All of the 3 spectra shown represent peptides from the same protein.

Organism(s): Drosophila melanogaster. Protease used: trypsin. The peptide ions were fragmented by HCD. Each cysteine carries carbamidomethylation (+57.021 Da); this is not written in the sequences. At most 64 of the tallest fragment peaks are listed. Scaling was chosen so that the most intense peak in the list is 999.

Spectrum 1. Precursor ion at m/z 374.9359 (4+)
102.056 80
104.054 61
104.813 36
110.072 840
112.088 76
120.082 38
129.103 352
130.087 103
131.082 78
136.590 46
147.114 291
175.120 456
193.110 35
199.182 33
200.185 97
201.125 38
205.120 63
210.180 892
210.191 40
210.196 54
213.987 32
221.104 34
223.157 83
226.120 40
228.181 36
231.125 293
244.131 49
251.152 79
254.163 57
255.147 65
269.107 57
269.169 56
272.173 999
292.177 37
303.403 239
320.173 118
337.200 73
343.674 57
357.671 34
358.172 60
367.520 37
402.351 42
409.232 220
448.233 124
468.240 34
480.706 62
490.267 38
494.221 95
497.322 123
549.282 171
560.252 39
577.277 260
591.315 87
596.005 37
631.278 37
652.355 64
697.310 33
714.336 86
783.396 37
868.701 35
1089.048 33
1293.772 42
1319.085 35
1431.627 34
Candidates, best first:
  RYQEHMDKHPR, 0.99
Assigned peaks:
102.056 80 imm. E
104.054 61 imm. M
104.813 36 ?
110.072 840 imm. H
112.088 76 imm. R-NH3
120.082 38 ?
129.103 352 ?
130.087 103 ?
131.082 78 ?
136.590 46 y2++
147.114 291 ?
175.120 456 y1
193.110 35 ?
199.182 33 ?
200.185 97 ?
201.125 38 ?
205.120 63 y3++
210.180 892 ?
210.191 40 ?
210.196 54 ?
213.987 32 ?
221.104 34 ?
223.157 83 ?
226.120 40 ?
228.181 36 ?
231.125 293 ?
244.131 49 internal DK
251.152 79 ?
254.163 57 y2-H2O
255.147 65 y2-NH3
269.107 57 internal HM
269.169 56 y4++
272.173 999 y2
292.177 37 a2
303.403 239 ?
320.173 118 b2
337.200 73 ?
343.674 57 ?
357.671 34 b5++
358.172 60 ?
367.520 37 ?
402.351 42 ?
409.232 220 y3
448.233 124 b3
468.240 34 ?
480.706 62 b7++
490.267 38 ?
494.221 95 ?
497.322 123 ?
549.282 171 a4
560.252 39 b4-NH3
577.277 260 b4
591.315 87 ?
596.005 37 ?
631.278 37 ?
652.355 64 y5
697.310 33 b5-NH3
714.336 86 b5
783.396 37 y6
868.701 35 ?
1089.048 33 ?
1293.772 42 ?
1319.085 35 ?
1431.627 34 ?

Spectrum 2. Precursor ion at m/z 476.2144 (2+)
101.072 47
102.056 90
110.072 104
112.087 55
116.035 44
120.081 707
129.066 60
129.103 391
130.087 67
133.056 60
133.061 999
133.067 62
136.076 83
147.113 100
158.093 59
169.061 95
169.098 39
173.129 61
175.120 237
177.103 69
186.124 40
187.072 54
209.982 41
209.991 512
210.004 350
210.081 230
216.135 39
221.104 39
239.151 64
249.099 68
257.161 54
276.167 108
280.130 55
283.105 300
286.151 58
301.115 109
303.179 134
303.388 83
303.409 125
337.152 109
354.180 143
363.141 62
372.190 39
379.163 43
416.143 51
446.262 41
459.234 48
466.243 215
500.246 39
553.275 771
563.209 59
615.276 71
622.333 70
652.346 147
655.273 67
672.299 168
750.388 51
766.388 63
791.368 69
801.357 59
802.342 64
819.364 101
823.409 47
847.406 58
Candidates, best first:
  KQNEDGFN, 0.99
Assigned peaks:
101.072 47 imm. Q
102.056 90 imm. E
110.072 104 ?
112.087 55 ?
116.035 44 y1-NH3
120.081 707 imm. F
129.066 60 ?
129.103 391 ?
130.087 67 ?
133.056 60 ?
133.061 999 y1
133.067 62 ?
136.076 83 ?
147.113 100 ?
158.093 59 ?
169.061 95 ?
169.098 39 ?
173.129 61 ?
175.120 237 ?
177.103 69 ?
186.124 40 ?
187.072 54 ?
209.982 41 ?
209.991 512 ?
210.004 350 ?
210.081 230 ?
216.135 39 ?
221.104 39 ?
239.151 64 b2-H2O
249.099 68 ?
257.161 54 b2
276.167 108 ?
280.130 55 y2
283.105 300 ?
286.151 58 ?
301.115 109 ?
303.179 134 ?
303.388 83 ?
303.409 125 ?
337.152 109 y3
354.180 143 b3-NH3
363.141 62 ?
372.190 39 ?
379.163 43 ?
416.143 51 internal NEDG
446.262 41 ?
459.234 48 ?
466.243 215 ?
500.246 39 b4
553.275 771 ?
563.209 59 y5-H2O
615.276 71 b5
622.333 70 ?
652.346 147 ?
655.273 67 b6-NH3
672.299 168 b6
750.388 51 ?
766.388 63 ?
791.368 69 a7
801.357 59 b7-H2O
802.342 64 b7-NH3
819.364 101 b7
823.409 47 ?
847.406 58 ?

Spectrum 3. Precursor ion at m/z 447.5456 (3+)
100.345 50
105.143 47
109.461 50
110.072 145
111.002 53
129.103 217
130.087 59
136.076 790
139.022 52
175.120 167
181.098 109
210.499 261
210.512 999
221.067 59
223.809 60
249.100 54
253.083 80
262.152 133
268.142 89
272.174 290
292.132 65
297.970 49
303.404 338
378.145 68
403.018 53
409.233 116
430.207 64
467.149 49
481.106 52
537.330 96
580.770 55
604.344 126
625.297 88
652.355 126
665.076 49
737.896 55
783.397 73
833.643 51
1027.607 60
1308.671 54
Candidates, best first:
  YQEHMDKHPR, 0.99
Assigned peaks:
100.345 50 ?
105.143 47 ?
109.461 50 ?
110.072 145 imm. H
111.002 53 ?
129.103 217 ?
130.087 59 ?
136.076 790 imm. Y
139.022 52 ?
175.120 167 y1
181.098 109 ?
210.499 261 ?
210.512 999 ?
221.067 59 ?
223.809 60 ?
249.100 54 ?
253.083 80 ?
262.152 133 ?
268.142 89 ?
272.174 290 y2
292.132 65 b2
297.970 49 ?
303.404 338 ?
378.145 68 ?
403.018 53 ?
409.233 116 y3
430.207 64 ?
467.149 49 ?
481.106 52 ?
537.330 96 y4
580.770 55 y9-NH3++
604.344 126 ?
625.297 88 ?
652.355 126 y5
665.076 49 ?
737.896 55 ?
783.397 73 y6
833.643 51 ?
1027.607 60 ?
1308.671 54 ?

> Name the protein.
Small ribosomal subunit protein uS15m (bonsai, Q8WTC1).

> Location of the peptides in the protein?
RYQEHMDKHPR (123-133), YQEHMDKHPR (124-133), KQNEDGFN (273-280).

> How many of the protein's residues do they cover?
Coverage = 19/280 residues = 7%.